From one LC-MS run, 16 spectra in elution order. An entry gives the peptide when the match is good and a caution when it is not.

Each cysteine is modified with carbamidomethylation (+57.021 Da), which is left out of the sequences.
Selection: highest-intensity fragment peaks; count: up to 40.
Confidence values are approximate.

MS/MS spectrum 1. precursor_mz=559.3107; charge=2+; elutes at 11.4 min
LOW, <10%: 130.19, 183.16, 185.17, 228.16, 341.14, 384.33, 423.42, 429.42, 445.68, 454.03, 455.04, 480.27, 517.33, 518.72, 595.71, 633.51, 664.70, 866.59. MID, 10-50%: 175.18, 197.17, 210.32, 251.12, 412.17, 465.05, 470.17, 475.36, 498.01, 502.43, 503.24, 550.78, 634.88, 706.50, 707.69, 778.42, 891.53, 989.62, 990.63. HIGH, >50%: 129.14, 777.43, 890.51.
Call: KVIAACGGSVR - near certain, 99%
Calculated mass: 1116.6074 Da | Backbone bonds with an ion: 6 of 10 | Measured neutral mass: 1116.607 Da
Fragment ions: 890.51 y9 | 777.43 y8 | 706.50 y7 | 989.62 y10 | 891.53 y9+i | 778.42 y8+i | 175.18 y1 | 210.32 b2-H2O | 990.63 y10+i | 475.36 y5 | 707.69 y7+i | 412.17 b4 | 384.33 a4 | 228.16 b2 | 445.68 y9(2+) | 341.14 b3

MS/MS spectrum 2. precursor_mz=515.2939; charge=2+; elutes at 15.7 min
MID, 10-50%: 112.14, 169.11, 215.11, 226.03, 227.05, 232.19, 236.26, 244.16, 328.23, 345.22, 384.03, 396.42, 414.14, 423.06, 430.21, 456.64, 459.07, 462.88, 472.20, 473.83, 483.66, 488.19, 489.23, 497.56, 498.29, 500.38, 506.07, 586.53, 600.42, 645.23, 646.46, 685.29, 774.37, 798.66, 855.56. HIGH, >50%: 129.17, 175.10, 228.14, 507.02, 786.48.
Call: SRGEGVVIGR - near certain, 99%
Calculated mass: 1028.5727 Da | Backbone bonds with an ion: 5 of 9 | Measured neutral mass: 1028.573 Da
Fragment ions: 786.48 y8 | 175.10 y1 | 506.07 p-H2O(2+) | 855.56 b9 | 430.21 b4 | 345.22 y3 | 685.29 b7 | 600.42 y6 | 227.05 b2-NH3 | 328.23 y3-NH3 | 244.16 b2 | 215.11 y2-NH3 | 232.19 y2

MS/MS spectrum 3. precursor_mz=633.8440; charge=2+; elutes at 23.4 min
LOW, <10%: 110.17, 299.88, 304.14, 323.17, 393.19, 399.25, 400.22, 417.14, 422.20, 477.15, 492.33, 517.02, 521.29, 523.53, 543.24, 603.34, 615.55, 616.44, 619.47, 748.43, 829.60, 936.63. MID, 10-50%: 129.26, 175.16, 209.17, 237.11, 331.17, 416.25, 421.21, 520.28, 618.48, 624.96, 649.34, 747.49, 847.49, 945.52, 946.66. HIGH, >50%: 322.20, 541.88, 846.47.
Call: ALHVVETTPGSR - near certain, 99%
Calculated mass: 1265.6728 Da | Backbone bonds with an ion: 7 of 11 | Measured neutral mass: 1265.673 Da
Fragment ions: 846.47 y8 | 322.20 b3 | 541.88 y10(2+) | 945.52 y9 | 747.49 y7 | 421.21 b4 | 847.49 y8+i | 946.66 y9+i | 624.96 p-H2O(2+) | 416.25 y4 | 618.48 y6 | 520.28 b5 | 175.16 y1 | 649.34 b6 | 110.17 imm. H | 304.14 b3-H2O | 393.19 a4 | 422.20 b4+i | 492.33 a5 | 619.47 y6+i | 748.43 y7+i | 417.14 y4+i | 399.25 y4-NH3 | 521.29 b5+i

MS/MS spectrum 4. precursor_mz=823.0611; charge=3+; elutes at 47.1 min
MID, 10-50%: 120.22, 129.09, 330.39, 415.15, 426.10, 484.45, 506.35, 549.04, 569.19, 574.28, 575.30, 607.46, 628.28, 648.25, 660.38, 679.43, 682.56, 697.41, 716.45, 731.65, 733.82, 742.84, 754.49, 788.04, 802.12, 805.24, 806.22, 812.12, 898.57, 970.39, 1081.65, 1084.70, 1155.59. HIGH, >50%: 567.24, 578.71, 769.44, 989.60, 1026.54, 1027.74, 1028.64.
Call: DGEGANKLVTVEVEGAESDPSAHR - very likely, 90%
Calculated mass: 2466.1623 Da | Backbone bonds with an ion: 7 of 23 | Measured neutral mass: 2466.161 Da
Fragment ions: 567.24 y5 | 769.44 y7 | 1026.54 y10 | 682.56 y6 | 607.46 b12(2+) | 1155.59 y11 | 628.28 y12(2+) | 1084.70 b11 | 898.57 y8 or y17(2+) | 484.45 b10-H2O(2+) | 648.25 b13-H2O(2+) or b13-NH3(2+)

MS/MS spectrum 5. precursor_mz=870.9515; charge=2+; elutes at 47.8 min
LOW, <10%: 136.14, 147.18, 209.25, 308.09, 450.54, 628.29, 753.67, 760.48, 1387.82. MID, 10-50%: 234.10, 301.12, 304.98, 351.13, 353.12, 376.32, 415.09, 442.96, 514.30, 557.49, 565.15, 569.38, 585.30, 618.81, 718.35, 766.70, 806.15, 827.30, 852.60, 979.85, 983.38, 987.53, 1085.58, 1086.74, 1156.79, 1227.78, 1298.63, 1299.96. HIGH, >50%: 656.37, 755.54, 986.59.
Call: AYAHAAAVPGDLVEAASK - near certain, 99%
Calculated mass: 1739.8842 Da | Backbone bonds with an ion: 11 of 17 | Measured neutral mass: 1739.888 Da
Fragment ions: 986.59 y10 | 755.54 b8 | 656.37 b7 | 514.30 b5 | 585.30 b6 | 1227.78 y13 | 1085.58 y11 | 718.35 y15(2+) | 1298.63 y14 | 1156.79 y12 | 987.53 y10+i | 1086.74 y11+i | 234.10 y2 | 852.60 b9 | 376.32 y4 | 569.38 b12(2+) | 557.49 a6 | 147.18 y1 | 136.14 imm. Y | 628.29 a7

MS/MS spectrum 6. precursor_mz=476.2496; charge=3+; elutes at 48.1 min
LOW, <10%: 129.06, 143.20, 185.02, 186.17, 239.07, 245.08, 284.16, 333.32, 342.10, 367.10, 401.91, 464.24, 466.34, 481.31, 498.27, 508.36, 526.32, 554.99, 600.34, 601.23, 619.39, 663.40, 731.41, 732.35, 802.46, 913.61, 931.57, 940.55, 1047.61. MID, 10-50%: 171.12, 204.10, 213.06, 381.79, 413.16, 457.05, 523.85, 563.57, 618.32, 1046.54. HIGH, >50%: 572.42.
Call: LGIPDEALHNYGK - near certain, 99%
Calculated mass: 1425.7252 Da | Backbone bonds with an ion: 10 of 12 | Measured neutral mass: 1425.727 Da
Fragment ions: 572.42 y10(2+) | 618.32 y5 | 523.85 y9(2+) | 1046.54 y9 | 204.10 y2 | 171.12 b2 | 931.57 y8 | 367.10 y3 | 481.31 y4 | 731.41 y6 | 802.46 y7 | 143.20 a2 | 466.34 y8(2+) | 619.39 y5+i | 129.06 y1-H2O | 1047.61 y9+i | 600.34 y5-H2O | 732.35 y6+i | 284.16 b3 | 401.91 y7(2+) | 464.24 y4-NH3

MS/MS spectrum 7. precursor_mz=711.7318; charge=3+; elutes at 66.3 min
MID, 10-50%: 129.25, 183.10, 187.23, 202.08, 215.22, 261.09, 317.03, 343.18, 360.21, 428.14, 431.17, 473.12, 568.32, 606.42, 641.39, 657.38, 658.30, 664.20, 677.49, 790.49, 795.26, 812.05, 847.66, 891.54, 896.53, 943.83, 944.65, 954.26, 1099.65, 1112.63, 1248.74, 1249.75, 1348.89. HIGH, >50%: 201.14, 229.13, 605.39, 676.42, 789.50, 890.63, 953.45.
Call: VENSDIKVGSTLTIAPYVVK - near certain, 99%
Calculated mass: 2132.1729 Da | Backbone bonds with an ion: 9 of 19 | Measured neutral mass: 2132.174 Da
Fragment ions: 201.14 a2 | 676.42 y6 | 229.13 b2 | 605.39 y5 | 789.50 y7 | 890.63 y8 | 953.45 y18(2+) | 677.49 y6+i | 790.49 y7+i | 891.54 y8+i | 641.39 b6-NH3 | 606.42 y5+i | 1248.74 y12 | 1112.63 b11-H2O | 795.26 y15(2+) | 658.30 b6 | 343.18 b3 | 1249.75 y12+i

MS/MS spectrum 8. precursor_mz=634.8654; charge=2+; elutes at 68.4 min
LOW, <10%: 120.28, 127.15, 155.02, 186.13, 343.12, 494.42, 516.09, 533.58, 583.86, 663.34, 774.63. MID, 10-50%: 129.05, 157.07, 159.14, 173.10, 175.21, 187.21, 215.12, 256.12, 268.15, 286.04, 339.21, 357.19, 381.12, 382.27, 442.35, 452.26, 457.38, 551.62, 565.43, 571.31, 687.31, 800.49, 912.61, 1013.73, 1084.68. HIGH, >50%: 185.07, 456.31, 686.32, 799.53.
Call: ALATLIDDPALR - near certain, 99%
Calculated mass: 1267.7136 Da | Backbone bonds with an ion: 8 of 11 | Measured neutral mass: 1267.716 Da
Fragment ions: 456.31 y4 | 799.53 y7 | 686.32 y6 | 185.07 b2 | 157.07 a2 or y1-H2O | 357.19 b4 | 571.31 y5 | 339.21 b4-H2O | 452.26 b5-H2O | 912.61 y8 | 800.49 y7+i | 1013.73 y9 | 457.38 y4+i | 256.12 b3 | 1084.68 y10 | 442.35 a5 | 565.43 b6-H2O | 175.21 y1 | 687.31 y6+i

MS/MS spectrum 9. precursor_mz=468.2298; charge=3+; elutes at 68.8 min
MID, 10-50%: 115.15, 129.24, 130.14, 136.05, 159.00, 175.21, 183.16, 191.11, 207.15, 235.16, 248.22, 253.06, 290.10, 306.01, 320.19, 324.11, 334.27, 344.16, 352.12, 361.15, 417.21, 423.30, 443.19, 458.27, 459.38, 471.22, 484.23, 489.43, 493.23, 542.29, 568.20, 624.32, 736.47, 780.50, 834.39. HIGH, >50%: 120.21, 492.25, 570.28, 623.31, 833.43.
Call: FADHVPLMMWR - near certain, 99%
Calculated mass: 1401.6686 Da | Backbone bonds with an ion: 7 of 10 | Measured neutral mass: 1401.668 Da
Fragment ions: 623.31 y4 | 492.25 y3 | 120.21 imm. F | 833.43 y6 | 570.28 b5 | 361.15 y2 | 471.22 b4 | 175.21 y1 | 624.32 y4+i | 834.39 y6+i | 736.47 y5 | 443.19 a4 | 493.23 y3+i | 191.11 a2 | 417.21 y6(2+) | 334.27 b6(2+) or b3 | 780.50 b7 | 159.00 imm. W | 344.16 y2-NH3

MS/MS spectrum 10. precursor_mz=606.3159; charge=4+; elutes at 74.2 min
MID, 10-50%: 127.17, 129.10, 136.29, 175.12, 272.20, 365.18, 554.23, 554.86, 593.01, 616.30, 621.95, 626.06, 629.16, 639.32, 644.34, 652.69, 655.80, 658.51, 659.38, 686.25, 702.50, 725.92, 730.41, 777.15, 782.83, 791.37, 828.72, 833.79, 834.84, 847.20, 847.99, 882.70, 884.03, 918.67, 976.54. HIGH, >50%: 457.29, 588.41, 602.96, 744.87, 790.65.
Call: KTVELMLMNHLPGDLAAMGQPR - very likely, 90%
Calculated mass: 2421.2331 Da | Backbone bonds with an ion: 8 of 21 | Measured neutral mass: 2421.234 Da
Fragment ions: 457.29 y4 | 790.65 b14(2+) | 588.41 y5 | 847.20 b15(2+) | 659.38 y6 | 882.70 b16(2+) | 655.80 b11(2+) or y18(3+) | 272.20 y2 | 730.41 y7 | 702.50 b6 | 175.12 y1

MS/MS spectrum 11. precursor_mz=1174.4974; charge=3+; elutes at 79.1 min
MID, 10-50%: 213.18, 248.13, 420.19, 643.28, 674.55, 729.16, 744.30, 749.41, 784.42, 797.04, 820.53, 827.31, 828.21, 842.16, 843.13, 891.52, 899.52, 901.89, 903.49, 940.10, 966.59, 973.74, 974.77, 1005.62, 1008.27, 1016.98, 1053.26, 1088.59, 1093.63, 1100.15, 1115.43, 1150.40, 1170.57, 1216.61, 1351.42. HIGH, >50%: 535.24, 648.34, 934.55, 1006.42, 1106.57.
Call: ACTDSGCTLSCDAGEVLASATCQTGGAATLDGDTK - very likely, 90%
Calculated mass: 3520.4698 Da | Backbone bonds with an ion: 11 of 34 | Measured neutral mass: 3520.470 Da
Fragment ions: 535.24 y5 or b5 | 648.34 y6 | 1106.57 y12 | 248.13 y2 | 820.53 y8 | 420.19 y4 | 1005.62 y11 | 1053.26 b10 or y22-H2O(2+) | 966.59 b9 | 891.52 y9 | 749.41 y7 | 827.31 y17(2+) | 1351.42 b27(2+) | 1216.61 y13-H2O | 899.52 b17(2+)

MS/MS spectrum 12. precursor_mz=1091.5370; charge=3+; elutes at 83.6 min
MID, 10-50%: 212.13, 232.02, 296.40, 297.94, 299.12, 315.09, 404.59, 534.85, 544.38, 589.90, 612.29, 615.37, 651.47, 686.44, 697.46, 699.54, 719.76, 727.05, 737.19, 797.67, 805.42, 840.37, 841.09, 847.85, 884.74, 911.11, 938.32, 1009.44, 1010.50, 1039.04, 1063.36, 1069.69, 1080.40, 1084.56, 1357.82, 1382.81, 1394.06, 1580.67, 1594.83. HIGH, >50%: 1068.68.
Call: SNAPHGTSDAAPSEALSPAEWQPATLAAQALGR - very likely, 90%
Calculated mass: 3271.5858 Da | Backbone bonds with an ion: 11 of 32 | Measured neutral mass: 3271.589 Da
Fragment ions: 1068.68 y11 | 697.46 b15(2+) | 1069.69 y11+i | 1009.44 b11 | 840.37 y16(2+) | 1039.04 b21(2+) | 534.85 y11(2+) | 686.44 y7 | 232.02 y2 | 615.37 y6 | 544.38 y5 | 938.32 b10 | 1010.50 b11+i | 1382.81 y13 | 797.67 b17(2+)

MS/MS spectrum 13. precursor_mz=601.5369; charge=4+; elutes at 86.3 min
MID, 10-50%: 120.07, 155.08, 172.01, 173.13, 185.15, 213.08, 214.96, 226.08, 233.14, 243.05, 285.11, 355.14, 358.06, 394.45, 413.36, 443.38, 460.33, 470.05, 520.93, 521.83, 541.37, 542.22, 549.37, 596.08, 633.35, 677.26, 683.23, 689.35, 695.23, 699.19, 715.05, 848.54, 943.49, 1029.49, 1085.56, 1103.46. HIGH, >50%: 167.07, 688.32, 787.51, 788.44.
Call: EMDLFHFQEEGPGVVFWHAK - near certain, 99%
Calculated mass: 2402.1154 Da | Backbone bonds with an ion: 8 of 19 | Measured neutral mass: 2402.118 Da
Fragment ions: 787.51 y6 | 688.32 y5 | 788.44 y6+i | 520.93 y9(2+) | 541.37 y4 | 689.35 y5+i | 355.14 y3 | 943.49 y8 | 394.45 y6(2+) | 120.07 imm. F | 549.37 y10(2+) | 358.06 b3-H2O | 243.05 b2-H2O | 233.14 a2 | 715.05 y18(3+)

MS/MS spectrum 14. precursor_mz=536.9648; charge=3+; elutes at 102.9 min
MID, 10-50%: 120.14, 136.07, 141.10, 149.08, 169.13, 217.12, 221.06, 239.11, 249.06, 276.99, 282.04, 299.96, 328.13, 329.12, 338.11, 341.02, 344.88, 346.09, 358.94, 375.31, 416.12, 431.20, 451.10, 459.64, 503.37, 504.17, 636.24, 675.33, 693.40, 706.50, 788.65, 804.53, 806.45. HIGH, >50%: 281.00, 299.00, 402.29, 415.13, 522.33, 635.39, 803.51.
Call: FEAPFTLPALALYR - near certain, 99%
Calculated mass: 1607.8712 Da | Backbone bonds with an ion: 8 of 13 | Measured neutral mass: 1607.873 Da
Fragment ions: 803.51 y7 | 522.33 y4 | 635.39 y5 | 402.29 y7(2+) | 451.10 y3 | 706.50 y6 | 804.53 y7+i | 120.14 imm. F | 338.11 y2 | 636.24 y5+i | 276.99 b2 | 675.33 b6-H2O | 693.40 b6 | 249.06 a2 | 806.45 b7 | 136.07 imm. Y

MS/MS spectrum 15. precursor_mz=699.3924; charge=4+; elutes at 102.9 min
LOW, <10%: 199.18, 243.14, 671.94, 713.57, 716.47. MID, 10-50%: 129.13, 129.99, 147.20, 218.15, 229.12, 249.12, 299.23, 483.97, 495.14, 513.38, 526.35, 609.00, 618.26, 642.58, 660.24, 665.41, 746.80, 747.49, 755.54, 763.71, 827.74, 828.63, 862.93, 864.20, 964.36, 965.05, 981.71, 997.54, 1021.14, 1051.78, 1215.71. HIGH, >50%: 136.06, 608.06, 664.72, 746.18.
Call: AKTLVELLDSAYYLYAPRPLALDAK - near certain, 99%
Calculated mass: 2793.5317 Da | Backbone bonds with an ion: 12 of 24 | Measured neutral mass: 2793.540 Da
Fragment ions: 664.72 y12(2+) | 746.18 y13(2+) | 608.06 y11(2+) | 136.06 imm. Y | 827.74 y14(2+) | 964.36 y17(2+) | 218.15 y2 | 755.54 b7 | 129.13 y1-H2O | 526.35 y10(2+) | 513.38 b5 | 147.20 y1 | 862.93 y15(2+) | 642.58 b6 | 1051.78 y10

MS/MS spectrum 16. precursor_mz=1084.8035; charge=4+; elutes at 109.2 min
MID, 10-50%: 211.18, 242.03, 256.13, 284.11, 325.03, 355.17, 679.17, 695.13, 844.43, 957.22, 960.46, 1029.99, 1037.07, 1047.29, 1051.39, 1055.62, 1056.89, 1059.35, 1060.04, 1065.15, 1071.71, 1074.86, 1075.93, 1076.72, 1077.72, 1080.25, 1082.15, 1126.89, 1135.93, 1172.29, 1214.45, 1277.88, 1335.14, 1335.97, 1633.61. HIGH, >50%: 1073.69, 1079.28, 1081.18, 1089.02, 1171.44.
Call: QVTAFQDGILPWALQNNVALVFDEYDAGRPDVMFVIQR - toss-up, 60%
Measured neutral mass: 4335.185 Da
Fragment ions: 1171.44 y20(2+) | 1089.02 y28(3+) | 1079.28 y18(2+) | 1073.69 b10 | 1135.93 y19(2+) | 1029.99 y17(2+) | 1335.14 y23(2+) | 695.13 y12(2+) | 1074.86 b10+i | 960.46 b9 | 679.17 b12(2+) | 1277.88 y22(2+) | 1055.62 b10-H2O | 211.18 b2-NH3

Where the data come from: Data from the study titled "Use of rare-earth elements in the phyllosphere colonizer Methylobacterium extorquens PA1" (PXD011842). Sample species: Methylorubrum extorquens PA1. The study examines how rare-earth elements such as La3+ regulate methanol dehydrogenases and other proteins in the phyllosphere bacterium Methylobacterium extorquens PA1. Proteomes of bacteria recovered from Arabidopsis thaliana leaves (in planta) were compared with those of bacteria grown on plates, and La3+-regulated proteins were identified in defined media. Conditions of this sample: strain: PA1; material: bacterial cells. The protein sample was treated with trypsin for digestion. Note that the data were acquired on Orbitrap Fusion with HCD fragmentation. Low-resolution MS/MS; allow 0.5 m/z on fragment masses.